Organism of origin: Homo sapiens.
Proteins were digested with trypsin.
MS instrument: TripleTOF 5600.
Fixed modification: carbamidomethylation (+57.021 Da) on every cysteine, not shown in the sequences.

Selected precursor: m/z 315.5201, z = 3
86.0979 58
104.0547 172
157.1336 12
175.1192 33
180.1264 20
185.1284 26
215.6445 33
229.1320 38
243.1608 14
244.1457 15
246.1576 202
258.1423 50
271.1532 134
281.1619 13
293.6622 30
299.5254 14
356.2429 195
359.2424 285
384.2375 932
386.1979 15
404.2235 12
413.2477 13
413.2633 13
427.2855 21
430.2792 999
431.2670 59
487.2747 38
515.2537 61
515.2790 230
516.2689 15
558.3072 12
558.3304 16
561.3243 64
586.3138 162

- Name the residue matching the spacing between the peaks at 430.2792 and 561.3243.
  Peak-to-peak difference 131.0451; matches methionine (M), residue mass 131.0405.

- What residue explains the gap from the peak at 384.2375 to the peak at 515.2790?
  A difference of 131.0415 is observed; it matches methionine (M), residue mass 131.0405.

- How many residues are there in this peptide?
  Length: 8 residues.

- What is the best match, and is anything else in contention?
  RNLMALAR (confidence 99%)

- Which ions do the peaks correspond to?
  175.1192	y1+
246.1576	y2+
359.2424	y3+
180.1264	y3++
430.2792	y4+
215.6445	y4++
561.3243	y5+
281.1619	y5++
271.1532	b2+
384.2375	b3+
515.2790	b4+
258.1423	b4++
586.3138	b5+
293.6622	b5++
229.1320	y2-NH3+
413.2477	y4-NH3+
243.1608	a2+
356.2429	a3+
157.1336	int. AL-CO
185.1284	int. AL
86.0979	immonium L/I
104.0547	immonium M